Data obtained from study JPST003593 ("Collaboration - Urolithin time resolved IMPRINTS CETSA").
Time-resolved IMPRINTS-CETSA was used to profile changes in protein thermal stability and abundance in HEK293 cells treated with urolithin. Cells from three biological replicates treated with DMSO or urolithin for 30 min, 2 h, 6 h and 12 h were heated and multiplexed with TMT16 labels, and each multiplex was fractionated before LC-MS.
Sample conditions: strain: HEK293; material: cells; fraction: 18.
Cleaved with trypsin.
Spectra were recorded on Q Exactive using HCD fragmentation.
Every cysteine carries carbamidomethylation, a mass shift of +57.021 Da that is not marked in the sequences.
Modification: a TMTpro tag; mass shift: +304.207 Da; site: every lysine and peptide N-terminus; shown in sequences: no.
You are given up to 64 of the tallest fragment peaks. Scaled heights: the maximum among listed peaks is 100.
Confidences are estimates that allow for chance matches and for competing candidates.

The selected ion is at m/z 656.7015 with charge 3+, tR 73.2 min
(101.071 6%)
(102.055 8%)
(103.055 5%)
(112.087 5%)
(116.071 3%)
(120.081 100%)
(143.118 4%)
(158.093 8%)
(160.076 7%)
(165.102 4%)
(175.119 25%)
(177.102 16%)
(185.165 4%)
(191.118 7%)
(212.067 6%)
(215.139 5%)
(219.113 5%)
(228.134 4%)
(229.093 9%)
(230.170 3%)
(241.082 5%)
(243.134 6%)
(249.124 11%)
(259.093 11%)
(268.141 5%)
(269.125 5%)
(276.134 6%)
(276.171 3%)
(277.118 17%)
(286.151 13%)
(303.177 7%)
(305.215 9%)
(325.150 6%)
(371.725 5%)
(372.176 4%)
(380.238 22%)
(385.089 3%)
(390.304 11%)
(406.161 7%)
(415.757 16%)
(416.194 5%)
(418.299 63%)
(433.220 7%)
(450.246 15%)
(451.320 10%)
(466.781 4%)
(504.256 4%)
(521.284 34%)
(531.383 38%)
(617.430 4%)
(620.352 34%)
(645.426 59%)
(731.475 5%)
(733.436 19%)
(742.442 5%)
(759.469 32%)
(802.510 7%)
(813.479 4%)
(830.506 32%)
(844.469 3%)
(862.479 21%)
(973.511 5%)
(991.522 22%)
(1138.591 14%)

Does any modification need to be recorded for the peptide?
No, nothing to report.

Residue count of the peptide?
It has 14 residues.

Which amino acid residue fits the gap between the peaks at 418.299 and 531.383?
Observed difference: 113.084. Matching residue: leucine or isoleucine (L/I). Residue mass: 113.084.

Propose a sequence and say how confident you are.
LLNNAFEELVAFQR
Reliability: 0.99

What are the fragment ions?
F immonium 120.081, b1 418.299, b3 645.426, b2 531.383, y4 521.284, y5 620.352, b5 830.506, b4 759.469, y1 175.119, y8 991.522, y7 862.479, y6 733.436, int. FE 277.118, y3 450.246, y9 1138.591, y2-NH3 286.151, a1 390.304, int. FE-CO 249.124, int. EE 259.093, int. NN 229.093, intact tag 305.215, y1-NH3 158.093, E immonium 102.055, int. FEE 406.161, y3-NH3 433.220, a5 802.510, int. AF-CO 191.118, y2 303.177, Q immonium 101.071, int. EL 243.134, int. FQ 276.134, int. EE-H2O 241.082, int. AF 219.113, b4-NH3 742.442, a4 731.475, int. EL-CO 215.139, R-NH3 immonium 112.087, y8-H2O 973.511, a3 617.430, y4-NH3 504.256, int. EEL 372.176, b5-NH3 813.479, int. LN 228.134, y7-H2O 844.469